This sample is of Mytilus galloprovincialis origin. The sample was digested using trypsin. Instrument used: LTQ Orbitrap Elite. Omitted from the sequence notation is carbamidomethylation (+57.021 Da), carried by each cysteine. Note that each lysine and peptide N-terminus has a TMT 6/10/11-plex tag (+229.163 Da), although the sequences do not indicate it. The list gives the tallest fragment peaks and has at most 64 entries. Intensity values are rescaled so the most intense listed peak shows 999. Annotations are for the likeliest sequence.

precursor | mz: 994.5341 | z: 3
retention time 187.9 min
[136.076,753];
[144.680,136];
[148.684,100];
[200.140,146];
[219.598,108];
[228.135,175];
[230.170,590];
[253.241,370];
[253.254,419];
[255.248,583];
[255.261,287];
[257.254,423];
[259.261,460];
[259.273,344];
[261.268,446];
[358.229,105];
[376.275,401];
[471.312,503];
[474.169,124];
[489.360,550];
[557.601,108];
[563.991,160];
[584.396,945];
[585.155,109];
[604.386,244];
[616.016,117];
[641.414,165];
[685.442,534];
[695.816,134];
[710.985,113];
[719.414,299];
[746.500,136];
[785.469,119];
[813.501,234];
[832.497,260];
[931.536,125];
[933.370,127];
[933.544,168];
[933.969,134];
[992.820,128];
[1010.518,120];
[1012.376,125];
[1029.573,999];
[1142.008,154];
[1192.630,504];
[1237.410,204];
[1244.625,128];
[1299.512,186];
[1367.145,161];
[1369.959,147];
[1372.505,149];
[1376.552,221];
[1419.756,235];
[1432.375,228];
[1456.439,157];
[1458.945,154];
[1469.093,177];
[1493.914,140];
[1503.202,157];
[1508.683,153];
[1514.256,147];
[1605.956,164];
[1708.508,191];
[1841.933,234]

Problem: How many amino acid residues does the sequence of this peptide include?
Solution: Residues: 22.

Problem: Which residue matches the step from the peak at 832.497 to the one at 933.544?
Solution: gap=101.047; residue=threonine (T); residue mass=101.048

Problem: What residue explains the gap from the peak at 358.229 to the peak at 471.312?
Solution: Delta = 113.083; match: leucine or isoleucine (L/I) (residue mass 113.084).

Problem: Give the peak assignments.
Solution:
- y1 +K, 376.275
- y2 +L, 489.360
- y3 +D, 604.386
- y4 +D, 719.414
- y5 +L, 832.497
- y6 +T, 933.544
- b2 +AG, 358.229
- b3 +I, 471.312
- b4 +L, 584.396
- b5 +T, 685.442
- b6 +Q, 813.501
- b8 +TD, 1029.573
- b9 +Y, 1192.630
- b11 +LN, 1419.756
- internal-LN-CO, 200.140
- internal-LN, 228.135
- Y immonium, 136.076
- whole tag, 230.170

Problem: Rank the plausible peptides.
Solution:
1. AGILTQTDYLNLVQCETLDDLK | confident, 99%

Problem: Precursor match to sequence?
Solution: Calculation gives m/z 994.5350, hence an error of -0.9 ppm.

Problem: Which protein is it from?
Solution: V-type proton ATPase subunit (MGAL_10B042945, A0A8B6G7D2), residues 25 to 46.